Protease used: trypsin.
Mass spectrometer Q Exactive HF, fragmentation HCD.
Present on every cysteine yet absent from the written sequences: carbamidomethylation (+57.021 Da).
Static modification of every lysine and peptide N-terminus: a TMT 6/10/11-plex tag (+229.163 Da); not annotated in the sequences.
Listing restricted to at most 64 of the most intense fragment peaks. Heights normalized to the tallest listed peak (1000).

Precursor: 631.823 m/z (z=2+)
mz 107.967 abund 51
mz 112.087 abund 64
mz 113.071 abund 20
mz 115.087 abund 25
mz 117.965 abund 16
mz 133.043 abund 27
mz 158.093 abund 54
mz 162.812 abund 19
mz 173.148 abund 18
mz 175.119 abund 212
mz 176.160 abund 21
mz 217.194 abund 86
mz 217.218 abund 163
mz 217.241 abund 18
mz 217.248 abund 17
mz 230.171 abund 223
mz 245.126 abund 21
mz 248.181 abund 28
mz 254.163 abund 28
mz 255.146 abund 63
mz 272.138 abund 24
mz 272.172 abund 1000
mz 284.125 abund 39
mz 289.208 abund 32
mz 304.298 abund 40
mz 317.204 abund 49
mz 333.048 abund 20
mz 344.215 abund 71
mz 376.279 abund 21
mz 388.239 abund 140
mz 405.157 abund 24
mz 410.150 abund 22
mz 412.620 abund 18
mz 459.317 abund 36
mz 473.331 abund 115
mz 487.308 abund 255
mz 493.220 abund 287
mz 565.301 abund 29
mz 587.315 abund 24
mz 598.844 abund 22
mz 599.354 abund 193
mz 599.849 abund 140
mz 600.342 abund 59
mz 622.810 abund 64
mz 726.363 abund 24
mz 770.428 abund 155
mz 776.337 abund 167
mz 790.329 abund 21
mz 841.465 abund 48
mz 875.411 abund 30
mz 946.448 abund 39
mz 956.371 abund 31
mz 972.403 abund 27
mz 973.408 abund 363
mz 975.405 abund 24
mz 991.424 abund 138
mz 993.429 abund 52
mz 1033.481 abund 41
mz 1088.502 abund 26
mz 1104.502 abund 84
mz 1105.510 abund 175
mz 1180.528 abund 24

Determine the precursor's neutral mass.
Result 1261.631 Da; calc: (m/z − 1.00728) × 2.

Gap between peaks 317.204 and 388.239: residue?
A residue mass of 71.037, that of alanine (A), matches the observed gap of 71.035.

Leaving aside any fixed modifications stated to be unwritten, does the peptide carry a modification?
No modification to report.

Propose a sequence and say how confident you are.
SAVPADACSR - 99%

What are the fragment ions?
{"y1": 175.119, "y4": 493.220, "y7": 776.337, "y8": 875.411, "y9": 946.448, "b1": 317.204, "b2": 388.239, "b3": 487.308, "b6": 770.428, "b7": 841.465, "y1-NH3": 158.093, "y2-NH3": 245.126, "y3-NH3": 405.157, "a1": 289.208, "a3": 459.317, "PAD internal": 284.125, "Imm-R-NH3": 112.087, "Imm-C(cam)": 133.043, "intact tag": 230.171}

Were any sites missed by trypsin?
No site was missed.

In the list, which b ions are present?
b1, b2, b3, b6 and b7.